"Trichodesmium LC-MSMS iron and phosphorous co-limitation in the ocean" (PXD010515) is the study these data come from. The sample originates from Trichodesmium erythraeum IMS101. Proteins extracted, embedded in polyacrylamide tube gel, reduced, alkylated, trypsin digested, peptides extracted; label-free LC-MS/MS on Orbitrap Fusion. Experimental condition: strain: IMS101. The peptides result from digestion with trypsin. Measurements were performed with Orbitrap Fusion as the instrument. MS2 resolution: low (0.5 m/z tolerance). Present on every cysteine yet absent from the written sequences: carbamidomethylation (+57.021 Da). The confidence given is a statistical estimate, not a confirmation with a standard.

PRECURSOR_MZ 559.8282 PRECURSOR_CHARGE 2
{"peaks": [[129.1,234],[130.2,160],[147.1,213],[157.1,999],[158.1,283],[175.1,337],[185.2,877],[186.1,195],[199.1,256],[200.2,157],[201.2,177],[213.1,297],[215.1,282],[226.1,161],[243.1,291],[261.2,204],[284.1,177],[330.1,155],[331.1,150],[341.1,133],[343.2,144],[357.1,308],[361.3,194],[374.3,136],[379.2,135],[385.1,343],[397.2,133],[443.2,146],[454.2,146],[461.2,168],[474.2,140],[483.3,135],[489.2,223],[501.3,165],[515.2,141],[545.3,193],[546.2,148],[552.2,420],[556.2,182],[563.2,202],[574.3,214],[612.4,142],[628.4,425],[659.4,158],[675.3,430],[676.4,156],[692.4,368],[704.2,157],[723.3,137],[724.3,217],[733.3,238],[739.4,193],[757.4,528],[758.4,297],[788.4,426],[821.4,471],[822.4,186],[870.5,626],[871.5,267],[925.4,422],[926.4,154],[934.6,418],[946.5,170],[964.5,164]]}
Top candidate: AILEM[+15.9949]ALLTK [0.99]
Modifications: oxidation on M5
Molecular formula: C50H91N11O15S
Monoisotopic mass: 1117.6417 Da
Mass error: +0.1 ppm
Intensity explained: 28%
Cleavages seen: 7 of 9
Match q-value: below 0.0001
Protein's organism: Trichodesmium erythraeum
Order not fixed by the main ion series: A1-I2, L8-T9
Fragment matches: 157.1 = a(2)+, 185.2 = b(2)+, 821.4 = y(7)+, 934.6 = y(8)+, 692.4 = y(6)+, 129.1 = y(1)-H2O+, 574.3 = b(5)+, 147.1 = y(1)+, 361.3 = y(3)+, 545.3 = y(5)+, 822.4 = y(7)+ isotope, 556.2 = b(5)-H2O+, 474.2 = y(4)+